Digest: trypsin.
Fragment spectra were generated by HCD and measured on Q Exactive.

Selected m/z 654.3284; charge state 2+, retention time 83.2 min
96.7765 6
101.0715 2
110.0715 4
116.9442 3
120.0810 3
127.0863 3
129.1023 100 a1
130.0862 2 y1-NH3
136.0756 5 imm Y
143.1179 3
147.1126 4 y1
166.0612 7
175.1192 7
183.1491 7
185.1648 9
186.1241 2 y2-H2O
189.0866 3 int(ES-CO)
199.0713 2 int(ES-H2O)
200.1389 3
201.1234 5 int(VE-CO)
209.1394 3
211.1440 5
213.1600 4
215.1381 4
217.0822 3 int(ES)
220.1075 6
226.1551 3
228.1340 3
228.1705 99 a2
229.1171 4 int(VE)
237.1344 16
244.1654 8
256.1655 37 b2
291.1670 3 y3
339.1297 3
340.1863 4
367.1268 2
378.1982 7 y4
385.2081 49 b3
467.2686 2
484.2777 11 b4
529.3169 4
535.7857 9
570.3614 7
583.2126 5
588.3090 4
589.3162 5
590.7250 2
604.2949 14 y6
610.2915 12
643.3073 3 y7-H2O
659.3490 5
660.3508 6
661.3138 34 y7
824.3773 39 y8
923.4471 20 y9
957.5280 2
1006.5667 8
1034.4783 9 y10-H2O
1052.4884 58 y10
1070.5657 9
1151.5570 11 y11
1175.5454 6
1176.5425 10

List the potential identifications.
* [Carbamidomethyl]-VVEVYGPESSGK, fairly high, 85%

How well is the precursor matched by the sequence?
Computed m/z 654.3275, giving +1.3 ppm error.